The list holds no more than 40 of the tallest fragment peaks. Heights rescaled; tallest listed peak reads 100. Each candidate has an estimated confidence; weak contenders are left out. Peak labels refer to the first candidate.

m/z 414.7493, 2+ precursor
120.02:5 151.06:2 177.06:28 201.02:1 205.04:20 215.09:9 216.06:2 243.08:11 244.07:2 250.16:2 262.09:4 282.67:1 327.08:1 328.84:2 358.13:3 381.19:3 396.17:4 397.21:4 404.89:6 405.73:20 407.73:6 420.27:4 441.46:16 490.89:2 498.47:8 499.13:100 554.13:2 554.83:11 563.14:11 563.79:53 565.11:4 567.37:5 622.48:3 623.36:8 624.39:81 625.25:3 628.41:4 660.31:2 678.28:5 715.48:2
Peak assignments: 250.16 -> y_2, 420.27 -> y_4, 567.37 -> y_5, 624.39 -> y_6, 205.04 -> b_2, 262.09 -> b_3, 678.28 -> b_7, 660.31 -> b_7-H2O, 177.06 -> a_2, 381.19 -> a_4, 405.73 -> precursor-H2O++, 120.02 -> imm F, 625.25 -> y_6 isotope
Possible sequences: {"GFGFGLVK[Label:2H(4)]": "99%"}
Mods: a SILAC label on K8; Molecular formula: C41H57[2H]4N9O9; Precursor error: -0.3 ppm; Explained intensity: 39%; Cleavages seen: 5 of 7; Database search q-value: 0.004; Protein: Non-selective voltage-gated ion channel VDAC2 (VDAC2, P45880); Location: 32-39; Residues the ladder does not order: G1-F2, G5-L6

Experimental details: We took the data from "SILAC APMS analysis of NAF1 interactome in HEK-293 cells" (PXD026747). Species of origin: Homo sapiens. Sample details: strain: Flp-In T-REx 293; material: cells; time: 3 h induction. Proteins were proteolysed with trypsin. The experiment used LTQ Orbitrap Elite as its mass spectrometer. Fragments were measured at unit resolution, so match them within 0.5 m/z.